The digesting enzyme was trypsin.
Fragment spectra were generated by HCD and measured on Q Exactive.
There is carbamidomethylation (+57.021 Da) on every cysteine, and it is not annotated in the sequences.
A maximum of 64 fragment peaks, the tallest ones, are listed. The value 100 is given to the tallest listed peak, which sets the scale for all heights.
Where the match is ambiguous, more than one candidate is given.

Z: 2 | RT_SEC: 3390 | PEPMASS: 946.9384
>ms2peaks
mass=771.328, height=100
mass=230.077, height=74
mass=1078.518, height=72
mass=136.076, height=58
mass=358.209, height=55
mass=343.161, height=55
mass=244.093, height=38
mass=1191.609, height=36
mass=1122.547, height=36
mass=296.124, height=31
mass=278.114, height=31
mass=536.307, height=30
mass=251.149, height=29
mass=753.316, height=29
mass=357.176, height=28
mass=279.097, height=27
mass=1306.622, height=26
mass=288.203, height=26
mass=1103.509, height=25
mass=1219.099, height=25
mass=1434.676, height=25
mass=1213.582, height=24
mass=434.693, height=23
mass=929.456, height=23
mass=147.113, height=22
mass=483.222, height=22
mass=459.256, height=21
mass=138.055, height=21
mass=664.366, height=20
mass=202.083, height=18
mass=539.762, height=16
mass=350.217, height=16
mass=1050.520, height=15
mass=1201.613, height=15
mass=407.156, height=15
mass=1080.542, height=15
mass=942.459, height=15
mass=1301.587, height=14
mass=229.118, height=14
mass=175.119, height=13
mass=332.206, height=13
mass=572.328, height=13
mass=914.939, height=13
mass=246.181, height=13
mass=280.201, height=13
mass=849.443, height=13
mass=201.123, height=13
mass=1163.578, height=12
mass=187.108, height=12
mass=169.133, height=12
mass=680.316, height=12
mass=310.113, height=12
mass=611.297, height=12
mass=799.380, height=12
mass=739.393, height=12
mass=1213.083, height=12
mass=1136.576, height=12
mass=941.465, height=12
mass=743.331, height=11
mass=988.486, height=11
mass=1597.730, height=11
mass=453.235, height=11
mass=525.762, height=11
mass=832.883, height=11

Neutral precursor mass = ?
Using (m/z − 1.00728) × 2, the mass is 1891.862 Da.

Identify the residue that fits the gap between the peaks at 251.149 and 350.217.
The spacing of 99.068 matches valine (V), whose residue mass is 99.068.

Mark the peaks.
- 296.12: y2 +NY
- 1122.55: y9
- 251.15: b2 +HL
- 350.22: b3 +V
- 611.30: b5 +CT
- 771.33: b6 +C
- 434.69: b7++ +P
- 483.22: b8++ +P
- 1078.52: b9 +I
- 539.76: b9++
- 1191.61: b10 +L
- 1306.62: b11 +D
- 1434.68: b12 +Q
- 1597.73: b13 +Y
- 799.38: b13++
- 278.11: y2-H2O
- 279.10: y2-NH3
- 332.21: b3-H2O
- 753.32: b6-H2O
- 743.33: a6
- 1050.52: a9
- 357.18: int LDQ
- 407.16: int DQY
- 536.31: int PPILD
- 664.37: int PPILDQ
- 136.08: immonium Y

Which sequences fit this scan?
- HLVCTCPPILDQYNY (99%)

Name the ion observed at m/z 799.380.
That peak, m/z 799.380, is b13++: the first 13 residues (HLVCTCPPILDQY), charge 2+.

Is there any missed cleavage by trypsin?
Missed cleavages: none.

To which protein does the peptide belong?
Glycine cleavage system P protein (PSYICH_LOCUS14010, A0A9P0GHQ2), residues 970 to 984.

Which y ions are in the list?
y2 and y9.